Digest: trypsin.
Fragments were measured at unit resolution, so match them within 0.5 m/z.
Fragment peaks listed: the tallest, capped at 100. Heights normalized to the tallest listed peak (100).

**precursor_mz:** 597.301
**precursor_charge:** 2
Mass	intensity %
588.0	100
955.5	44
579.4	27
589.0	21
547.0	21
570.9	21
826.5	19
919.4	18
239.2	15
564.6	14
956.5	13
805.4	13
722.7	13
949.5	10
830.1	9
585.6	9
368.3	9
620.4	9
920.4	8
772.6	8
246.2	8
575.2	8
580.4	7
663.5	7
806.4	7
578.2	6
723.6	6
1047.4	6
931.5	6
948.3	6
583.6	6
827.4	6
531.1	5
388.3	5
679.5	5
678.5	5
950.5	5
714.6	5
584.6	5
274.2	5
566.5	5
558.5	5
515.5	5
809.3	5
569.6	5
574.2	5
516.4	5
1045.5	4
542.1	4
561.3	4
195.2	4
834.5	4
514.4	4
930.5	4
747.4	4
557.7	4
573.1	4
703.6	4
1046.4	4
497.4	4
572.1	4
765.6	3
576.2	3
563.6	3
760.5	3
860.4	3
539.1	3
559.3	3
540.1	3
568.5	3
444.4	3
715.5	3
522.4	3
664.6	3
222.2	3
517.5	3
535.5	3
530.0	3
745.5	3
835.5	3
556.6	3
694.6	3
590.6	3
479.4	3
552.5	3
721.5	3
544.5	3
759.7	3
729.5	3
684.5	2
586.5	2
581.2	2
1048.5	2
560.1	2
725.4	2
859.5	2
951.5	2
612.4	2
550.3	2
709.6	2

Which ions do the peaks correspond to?
246.2 -> y2 +VK, 663.5 -> y6, 826.5 -> y7 +Y, 955.5 -> y8 +E, 547.0 -> y9²⁺ +H, 239.2 -> b2 +TH, 368.3 -> b3 +E, 930.5 -> b8-H2O, 931.5 -> b8-NH3, 588.0 -> parent-H2O²⁺, 664.6 -> y6 isotope, 827.4 -> y7 isotope, 956.5 -> y8 isotope

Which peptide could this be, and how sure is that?
THEYFNGVVK (very strong, 99%)